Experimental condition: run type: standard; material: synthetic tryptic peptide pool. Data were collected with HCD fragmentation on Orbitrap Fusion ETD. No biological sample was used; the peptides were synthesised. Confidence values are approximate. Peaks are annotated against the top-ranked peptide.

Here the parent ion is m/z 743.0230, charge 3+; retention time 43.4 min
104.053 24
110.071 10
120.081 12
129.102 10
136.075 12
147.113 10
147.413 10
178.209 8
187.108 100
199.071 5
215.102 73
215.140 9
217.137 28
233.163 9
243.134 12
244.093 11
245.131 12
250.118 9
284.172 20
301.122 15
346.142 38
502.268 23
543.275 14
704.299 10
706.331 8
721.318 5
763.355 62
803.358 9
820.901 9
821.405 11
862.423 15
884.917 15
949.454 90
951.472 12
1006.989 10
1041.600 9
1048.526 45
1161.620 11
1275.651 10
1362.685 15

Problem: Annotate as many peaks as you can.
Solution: 147.113 y1+ +K; 284.172 y2+ +H; 543.275 y4+ +C(+57.02)V; 706.331 y5+ +Y; 763.355 y6+ +G; 862.423 y7+ +V; 949.454 y8+ +S; 1048.526 y9+ +V; 1161.620 y10+ +L; 1275.651 y11+ +N; 1362.685 y12+ +S; 884.917 y15++ +ENY; 1006.989 y17++ +ML; 215.102 b2+ +DV; 346.142 b3+ +M; 129.102 y1-H2O+; 187.108 a2+; 215.140 internal LE-CO; 217.137 internal ML-CO; 243.134 internal LE; 244.093 internal EN; 245.131 internal ML; 104.053 imm M; 110.071 imm H; 136.075 imm Y

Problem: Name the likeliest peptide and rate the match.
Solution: DVMLENYSNLVSVGYC(+57.02)VHK
Probability: 99%
Other possibilities: none